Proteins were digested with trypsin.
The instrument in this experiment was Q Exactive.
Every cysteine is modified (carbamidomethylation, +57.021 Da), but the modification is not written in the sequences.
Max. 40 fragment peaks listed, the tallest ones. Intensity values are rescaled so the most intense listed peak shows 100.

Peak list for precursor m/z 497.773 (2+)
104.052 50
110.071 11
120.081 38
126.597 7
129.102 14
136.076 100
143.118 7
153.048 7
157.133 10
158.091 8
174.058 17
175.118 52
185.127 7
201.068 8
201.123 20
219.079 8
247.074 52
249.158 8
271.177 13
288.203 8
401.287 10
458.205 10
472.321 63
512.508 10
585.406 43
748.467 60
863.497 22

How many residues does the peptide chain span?
It contains 8 residues.

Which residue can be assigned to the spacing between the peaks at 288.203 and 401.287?
The gap comes to 113.084. The residue that fits is leucine or isoleucine (L/I), residue mass 113.084.

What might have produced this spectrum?
MDYIALLR
Match probability: 99%

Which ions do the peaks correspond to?
M immonium	104.052
Y immonium	136.076
int. IA-CO	157.133
y1-NH3	158.091
y1	175.118
int. IA	185.127
a2	219.079
b2	247.074
y2-NH3	271.177
y2	288.203
y3	401.287
y4	472.321
y5	585.406
y6	748.467
y7	863.497

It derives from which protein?
DUF1697 domain-containing protein (HMPREF9195_00545, A0AA87NNM8, Treponema medium), residues 1 to 8.

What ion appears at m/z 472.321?
m/z 472.321 = y4; the last 4 residues (ALLR), charge 1+.

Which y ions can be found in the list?
y1, y2, y3, y4, y5, y6 and y7.

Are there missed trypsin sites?
Missed cleavages: none.